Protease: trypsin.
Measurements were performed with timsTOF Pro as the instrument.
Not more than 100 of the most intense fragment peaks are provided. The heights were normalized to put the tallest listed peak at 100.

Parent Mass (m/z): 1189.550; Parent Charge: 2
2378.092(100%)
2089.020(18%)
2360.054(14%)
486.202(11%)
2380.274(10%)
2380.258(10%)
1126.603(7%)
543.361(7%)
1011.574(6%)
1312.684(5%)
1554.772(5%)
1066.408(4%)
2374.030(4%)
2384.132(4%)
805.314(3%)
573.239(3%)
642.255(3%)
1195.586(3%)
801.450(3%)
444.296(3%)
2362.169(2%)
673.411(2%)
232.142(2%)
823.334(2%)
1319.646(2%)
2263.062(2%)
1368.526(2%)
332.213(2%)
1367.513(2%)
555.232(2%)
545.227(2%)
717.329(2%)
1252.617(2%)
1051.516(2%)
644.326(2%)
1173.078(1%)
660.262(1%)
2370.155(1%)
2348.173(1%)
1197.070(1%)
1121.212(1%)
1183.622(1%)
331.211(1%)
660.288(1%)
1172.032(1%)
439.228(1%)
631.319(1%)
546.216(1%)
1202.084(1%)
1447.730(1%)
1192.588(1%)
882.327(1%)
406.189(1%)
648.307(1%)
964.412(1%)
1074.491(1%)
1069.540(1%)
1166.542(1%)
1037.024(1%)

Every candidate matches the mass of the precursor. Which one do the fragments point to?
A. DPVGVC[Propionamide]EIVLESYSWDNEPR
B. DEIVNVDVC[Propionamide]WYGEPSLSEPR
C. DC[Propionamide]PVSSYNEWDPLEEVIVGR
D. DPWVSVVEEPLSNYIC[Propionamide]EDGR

Option: C; peptide: DC[Propionamide]PVSSYNEWDPLEEVIVGR. Looking at matched b and y ions, we get 1 for A, 1 for B, 16 for C and 2 for D.

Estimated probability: 0.99
Fragment annotation: 2378.092 precursor; 2089.020 y18; 486.202 b4; 1126.603 y10; 543.361 y5; 1011.574 y9; 1312.684 y11; 1066.408 b9; 805.314 b7-H2O; 573.239 b5; 642.255 b6-H2O; 801.450 y7; 444.296 y4; 232.142 y2; 823.334 b7; 2263.062 y19; 1368.526 b11 M+1; 1367.513 b11; 555.232 b5-H2O; 660.262 b6; 331.211 y3